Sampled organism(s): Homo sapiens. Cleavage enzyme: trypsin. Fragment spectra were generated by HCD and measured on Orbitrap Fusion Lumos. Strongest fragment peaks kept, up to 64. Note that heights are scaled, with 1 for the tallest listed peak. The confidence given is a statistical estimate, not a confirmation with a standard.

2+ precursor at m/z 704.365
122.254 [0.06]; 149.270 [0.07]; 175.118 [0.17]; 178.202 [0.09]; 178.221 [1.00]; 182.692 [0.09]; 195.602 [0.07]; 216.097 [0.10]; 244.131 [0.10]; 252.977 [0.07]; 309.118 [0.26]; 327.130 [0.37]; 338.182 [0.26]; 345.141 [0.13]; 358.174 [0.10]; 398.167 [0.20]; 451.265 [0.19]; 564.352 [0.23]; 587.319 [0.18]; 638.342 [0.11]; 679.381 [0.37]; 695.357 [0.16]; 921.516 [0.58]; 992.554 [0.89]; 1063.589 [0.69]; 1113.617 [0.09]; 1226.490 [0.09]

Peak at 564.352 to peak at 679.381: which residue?
A residue mass of 115.027, that of aspartate (D), matches the observed gap of 115.029.

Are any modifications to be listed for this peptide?
Yes, specifically a diglycine remnant of ubiquitin on K6.

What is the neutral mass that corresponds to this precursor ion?
1406.715 Da, where the mass equals 2 times (m/z − 1.00728).

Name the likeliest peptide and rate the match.
ESQAAK[+114.0429]DLLYR (99%)

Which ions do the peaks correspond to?
- y1, 175.118
- internal SQ, 216.097
- b3-H2O, 327.130
- y2, 338.182
- b3, 345.141
- internal K[+114.0429]D, 358.174
- b4-H2O, 398.167
- y3, 451.265
- y4, 564.352
- y9-H2O++, 587.319
- y5, 679.381
- precursor-H2O++, 695.357
- y6, 921.516
- y7, 992.554
- y8, 1063.589

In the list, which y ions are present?
y1, y2, y3, y4, y5, y6, y7 and y8.

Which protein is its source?
Sorting nexin-6 (SNX6, Q9UNH7), residues 302 to 312.

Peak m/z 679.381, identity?
Peak at m/z 679.381, assigned y5: the last 5 residues (DLLYR), charge 1+.